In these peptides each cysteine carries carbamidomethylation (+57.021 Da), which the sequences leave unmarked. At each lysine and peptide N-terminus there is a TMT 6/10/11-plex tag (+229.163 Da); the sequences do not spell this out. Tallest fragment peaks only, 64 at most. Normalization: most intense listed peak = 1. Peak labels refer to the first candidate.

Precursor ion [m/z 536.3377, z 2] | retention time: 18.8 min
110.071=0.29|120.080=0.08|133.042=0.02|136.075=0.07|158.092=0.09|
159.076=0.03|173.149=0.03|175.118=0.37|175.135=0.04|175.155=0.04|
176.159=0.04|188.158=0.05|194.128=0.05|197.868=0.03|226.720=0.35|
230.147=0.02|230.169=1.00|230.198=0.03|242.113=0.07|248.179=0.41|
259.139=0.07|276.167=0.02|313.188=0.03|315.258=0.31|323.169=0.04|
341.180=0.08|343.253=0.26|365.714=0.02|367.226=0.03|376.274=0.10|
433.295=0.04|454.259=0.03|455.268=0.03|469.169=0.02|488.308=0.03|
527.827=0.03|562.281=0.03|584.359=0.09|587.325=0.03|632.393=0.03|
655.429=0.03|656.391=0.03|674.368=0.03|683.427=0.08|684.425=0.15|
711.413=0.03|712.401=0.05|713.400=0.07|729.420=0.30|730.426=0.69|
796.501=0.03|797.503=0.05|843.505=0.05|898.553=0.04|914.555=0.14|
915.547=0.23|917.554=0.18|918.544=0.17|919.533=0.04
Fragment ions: y1-NH3 = 158.092, y1 = 175.118, cleaved tag = 230.169, int. PGS = 242.113, y2-NH3 = 259.139, y2 = 276.167, a1 = 315.258, int. PGSV = 341.180, b1 = 343.253, int. PGSVI = 454.259, y4 = 488.308, p-NH3^2 = 527.827, b4 = 584.359, a5 = 655.429, b5 = 683.427, y7-H2O = 711.413, y7-NH3 = 712.401, y7 = 729.420, b6 = 796.501
Candidates, best first:
  IPGSVITR: 99%
Mods: only the fixed ones
Precursor error: -3.9 ppm
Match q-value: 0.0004

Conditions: The sample material stems from Arabidopsis thaliana. Sample details: material: whole seedlings. Enzymatic digestion was performed using trypsin. Instrument used: Q Exactive. Fragmentation used: HCD.